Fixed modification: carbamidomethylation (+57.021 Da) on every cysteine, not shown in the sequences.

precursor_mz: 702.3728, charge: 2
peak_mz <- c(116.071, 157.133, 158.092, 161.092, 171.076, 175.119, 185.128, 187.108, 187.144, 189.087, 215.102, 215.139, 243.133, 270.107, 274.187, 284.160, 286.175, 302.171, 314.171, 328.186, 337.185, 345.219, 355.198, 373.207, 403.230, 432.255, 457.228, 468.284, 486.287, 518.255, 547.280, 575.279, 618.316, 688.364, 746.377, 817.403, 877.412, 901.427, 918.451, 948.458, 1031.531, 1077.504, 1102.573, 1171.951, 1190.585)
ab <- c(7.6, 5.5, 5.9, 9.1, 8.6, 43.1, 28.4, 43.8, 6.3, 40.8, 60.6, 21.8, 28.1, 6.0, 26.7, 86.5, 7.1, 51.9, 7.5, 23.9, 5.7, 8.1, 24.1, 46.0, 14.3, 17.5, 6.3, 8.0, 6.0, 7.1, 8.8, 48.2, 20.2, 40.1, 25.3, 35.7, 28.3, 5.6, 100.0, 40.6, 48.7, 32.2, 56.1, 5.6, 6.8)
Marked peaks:
y1 +R 175.119
y2 +V 274.187
y3 +E 403.230
y4 +D 518.255
y5 +G 575.279
y6 +L 688.364
y7 +E 817.403
y8 +T 918.451
y9 +L 1031.531
y10 +A 1102.573
b2 +ST 189.087
b3 +I 302.171
b4 +A 373.207
b5 +L 486.287
y1-NH3 158.092
y8-NH3 901.427
b2-H2O 171.076
b3-H2O 284.160
b4-H2O 355.198
b5-H2O 468.284
a2 161.092
internal IA-CO 157.133
internal IA 185.128
internal TI-CO 187.144
internal TI 215.139
internal EL 243.133
internal TIA 286.175
ID: STIALTELGDEVR
Certainty: 99%
Elemental formula: C59H102N16O23 | Monoisotopic mass: 1402.7304 Da | Precursor error: +0.5 ppm | Explained intensity: 70% | Backbone bonds with an ion: 11 of 12 | Organism: Escherichia coli | Observed mass: 1402.731 Da | Residues the ladder does not order: S1-T2
Probable second peptide in the scan: DVLEAMQADSGIR, 2+, precursor 702.84. Ions: b2 215.102, b3 328.186, y4 432.255, b4 457.228, y5 547.280, y6 618.316, y7 746.377, y8 877.412, y9 948.458, y10 1077.504, y11 1190.585

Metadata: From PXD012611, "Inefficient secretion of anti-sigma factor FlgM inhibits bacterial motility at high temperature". Sample from Escherichia coli. SLS lysis with heat and sonication, reduction, alkylation, trypsin digestion, C18 cleanup; pooled peptides split into 6 high-pH fractions for library; nanoLC C18 on Q Exactive Plus, DDA top10 for library, DIA 19 windows for samples. Sample details: run type: fraction series; material: cells; pool: peptides of all growth temperatures (37°C and 42°C); extract: high pH reversed-phase peptide fraction. Proteolysis was carried out with trypsin.